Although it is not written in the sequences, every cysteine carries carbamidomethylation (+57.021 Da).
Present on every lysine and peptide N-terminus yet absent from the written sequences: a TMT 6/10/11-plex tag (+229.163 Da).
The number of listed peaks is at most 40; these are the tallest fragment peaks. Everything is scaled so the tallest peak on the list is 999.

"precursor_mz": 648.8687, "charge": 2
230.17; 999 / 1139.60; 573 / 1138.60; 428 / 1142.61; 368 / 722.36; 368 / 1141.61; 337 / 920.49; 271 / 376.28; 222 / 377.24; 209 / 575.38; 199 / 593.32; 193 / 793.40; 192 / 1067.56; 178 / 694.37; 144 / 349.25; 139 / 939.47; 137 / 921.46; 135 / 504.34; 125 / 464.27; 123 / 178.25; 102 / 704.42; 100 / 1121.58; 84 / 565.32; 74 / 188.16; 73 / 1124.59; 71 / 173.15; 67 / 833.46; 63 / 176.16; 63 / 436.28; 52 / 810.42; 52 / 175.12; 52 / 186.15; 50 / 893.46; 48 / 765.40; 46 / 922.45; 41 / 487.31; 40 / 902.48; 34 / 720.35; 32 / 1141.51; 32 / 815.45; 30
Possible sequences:
#1 FSEEAQK, almost certain, 99%
Modifications: only the fixed ones | Explained intensity: 58% | Backbone bonds with an ion: 6 of 6 | From protein: Na/Pi-cotransporter II-related protein (Dhaf_0173, B8FZF8) | Species: Desulfitobacterium hafniense
Peak identities:
tag ion	230.17
a_1	349.25
y_1	376.28
b_1	377.24
a_2	436.28
b_2	464.27
y_2-NH3	487.31
y_2	504.34
a_3	565.32
y_3	575.38
b_3	593.32
a_4	694.37
y_4	704.42
b_4	722.36
a_5	765.40
b_5	793.40
y_5-H2O	815.45
y_5	833.46
a_6	893.46
y_6-H2O	902.48
y_6	920.49
b_6	921.46

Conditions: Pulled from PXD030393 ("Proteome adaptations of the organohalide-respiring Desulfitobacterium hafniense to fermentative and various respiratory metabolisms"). Material from Desulfitobacterium hafniense DCB-2 was analysed. The enzyme used for digestion was trypsin. The measurements used Orbitrap Fusion Lumos as the mass spectrometer and HCD for fragmentation.